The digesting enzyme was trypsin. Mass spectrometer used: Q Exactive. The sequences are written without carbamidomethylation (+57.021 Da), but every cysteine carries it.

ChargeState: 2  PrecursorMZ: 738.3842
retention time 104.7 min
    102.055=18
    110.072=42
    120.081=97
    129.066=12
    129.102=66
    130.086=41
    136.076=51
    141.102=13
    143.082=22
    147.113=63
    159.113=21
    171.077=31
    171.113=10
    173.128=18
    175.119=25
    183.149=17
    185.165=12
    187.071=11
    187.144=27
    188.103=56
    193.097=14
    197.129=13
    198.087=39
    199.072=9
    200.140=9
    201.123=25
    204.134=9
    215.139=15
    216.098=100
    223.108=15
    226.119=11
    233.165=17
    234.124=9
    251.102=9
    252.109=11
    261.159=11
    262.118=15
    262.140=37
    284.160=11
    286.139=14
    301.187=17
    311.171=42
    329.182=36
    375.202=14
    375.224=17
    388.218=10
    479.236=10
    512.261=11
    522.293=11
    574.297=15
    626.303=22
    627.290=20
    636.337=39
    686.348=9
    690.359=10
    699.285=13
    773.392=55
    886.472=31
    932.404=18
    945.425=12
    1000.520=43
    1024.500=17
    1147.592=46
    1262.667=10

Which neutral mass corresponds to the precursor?
Subtract 1.00728 from the m/z and multiply the result by 2: 1474.754 Da.

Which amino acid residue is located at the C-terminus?
K, lysine.

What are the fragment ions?
216.098 b2, 120.081 imm. F, 129.102 y1-H2O, 147.113 y1, 188.103 a2, 773.392 y6, 1147.592 y9, 1000.520 y8, 311.171 b3-H2O, 110.072 imm. H, 130.086 y1-NH3, 198.087 b2-H2O, 636.337 y5, 262.140 y2, 329.182 b3, 886.472 y7, 187.144 int. TL-CO, 233.165 int. LF-CO, 301.187 a3, 375.224 y3, 262.118 int. FN, 574.297 y9²⁺, 215.139 int. TL, 375.202 int. LFN, 197.129 int. TL-H2O, 252.109 int. HN, 512.261 int. FNLH, 261.159 int. LF, 522.293 y4, 479.236 int. NLHN, 199.072 b2-NH3, 234.124 int. FN-CO, 686.348 b6-NH3

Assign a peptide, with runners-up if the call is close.
* NTLFNLHNFLDK, 99%

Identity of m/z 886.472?
For m/z 886.472, the assignment is y7: the last 7 residues (LHNFLDK), charge 1+.

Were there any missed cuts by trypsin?
Zero missed sites.

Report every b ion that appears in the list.
b2 and b3.

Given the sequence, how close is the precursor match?
With a calculated m/z of 738.3857, the error comes to -2.0 ppm.